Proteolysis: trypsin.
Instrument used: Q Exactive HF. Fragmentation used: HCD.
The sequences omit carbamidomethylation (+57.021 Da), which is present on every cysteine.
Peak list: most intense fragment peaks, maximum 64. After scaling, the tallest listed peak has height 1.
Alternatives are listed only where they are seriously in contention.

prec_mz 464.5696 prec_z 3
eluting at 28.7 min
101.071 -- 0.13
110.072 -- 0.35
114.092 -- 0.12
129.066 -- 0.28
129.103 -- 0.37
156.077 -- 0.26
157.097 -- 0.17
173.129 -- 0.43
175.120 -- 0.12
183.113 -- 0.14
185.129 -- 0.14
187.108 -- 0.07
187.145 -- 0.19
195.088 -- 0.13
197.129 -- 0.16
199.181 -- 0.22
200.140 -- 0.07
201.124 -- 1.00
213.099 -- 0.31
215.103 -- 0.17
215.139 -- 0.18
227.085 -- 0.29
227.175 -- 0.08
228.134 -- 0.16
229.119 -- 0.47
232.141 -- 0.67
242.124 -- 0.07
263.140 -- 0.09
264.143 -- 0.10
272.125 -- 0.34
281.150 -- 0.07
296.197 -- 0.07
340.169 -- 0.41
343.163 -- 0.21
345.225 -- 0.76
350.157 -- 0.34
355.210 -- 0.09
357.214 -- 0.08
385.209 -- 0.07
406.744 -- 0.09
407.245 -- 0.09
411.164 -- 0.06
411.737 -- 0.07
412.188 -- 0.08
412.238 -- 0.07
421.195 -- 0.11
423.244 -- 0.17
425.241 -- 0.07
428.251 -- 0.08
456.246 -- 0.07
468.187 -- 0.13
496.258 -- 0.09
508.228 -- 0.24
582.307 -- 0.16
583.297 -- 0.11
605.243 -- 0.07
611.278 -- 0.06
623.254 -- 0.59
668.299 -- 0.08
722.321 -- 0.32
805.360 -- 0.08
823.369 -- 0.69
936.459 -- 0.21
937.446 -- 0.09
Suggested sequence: AGVDIITVDSAHGH - almost certain, 99%
Modifications: none; Chemical formula: C59H94N18O21; Precursor error: +2.1 ppm; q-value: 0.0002; Observed mass: 1390.687 Da; Order taken from the database: A1-G2
Peak identities:
101.071	a2
110.072	imm H
129.066	b2
156.077	y1
195.088	y2-H2O
200.140	a3
213.099	y2
228.134	b3
272.125	int GVD
343.163	b4
350.157	y3
385.209	int GVDI
411.164	int DSAH
412.188	y8^2
421.195	y4
428.251	a5
456.246	b5
508.228	y5
605.243	y6-H2O
623.254	y6
722.321	y7
805.360	y8-H2O
823.369	y8
936.459	y9